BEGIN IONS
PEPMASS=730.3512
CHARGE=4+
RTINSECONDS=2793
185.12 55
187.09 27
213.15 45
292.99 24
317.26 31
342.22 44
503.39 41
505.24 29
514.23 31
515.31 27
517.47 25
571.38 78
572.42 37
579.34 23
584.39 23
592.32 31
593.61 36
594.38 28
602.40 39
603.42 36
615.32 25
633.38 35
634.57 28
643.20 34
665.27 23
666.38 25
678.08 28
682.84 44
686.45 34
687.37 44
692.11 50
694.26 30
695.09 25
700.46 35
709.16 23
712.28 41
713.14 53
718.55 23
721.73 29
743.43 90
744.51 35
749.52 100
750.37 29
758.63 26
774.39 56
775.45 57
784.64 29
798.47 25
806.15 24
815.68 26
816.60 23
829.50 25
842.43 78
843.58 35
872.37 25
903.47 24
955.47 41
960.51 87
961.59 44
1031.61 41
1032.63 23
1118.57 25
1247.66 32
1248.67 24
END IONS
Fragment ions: 317.26: y(3), 503.39: y(5), 602.40: y(6), 774.39: y(8), 903.47: y(9), 960.51: y(10), 1031.61: y(11), 571.38: b(6), 700.46: b(7), 692.11: b(13)^2, 749.52: b(14)^2, 829.50: b(15)^2, 806.15: b(23)^3, 584.39: y(6)-18, 572.42: b(6) 13C, 961.59: y(10) 13C, 1032.63: y(11) 13C
Top candidate: SGLKANEPTHFTVDC(cam)TEAGEGDVSVGIK
Confidence in the match: 90%
Runners-up: none
Chemical formula: C123H196N34O46S | Calculated monoisotopic mass: 2917.3764 Da | Precursor mass error: -0.2 ppm | Cleavages seen: 12 of 27 | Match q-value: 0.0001 | Protein match: Filamin-B (Flnb, Q80X90) | Species: Mus musculus | Residues the ladder does not order: S1-N6, P8-V13, T16-E17, G21-D22, S24-V25, G26-K28

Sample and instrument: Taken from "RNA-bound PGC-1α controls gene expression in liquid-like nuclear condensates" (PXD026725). Sample from Mus musculus. Proteins were proteolysed with trypsin. MS2 resolution: low (0.5 m/z tolerance).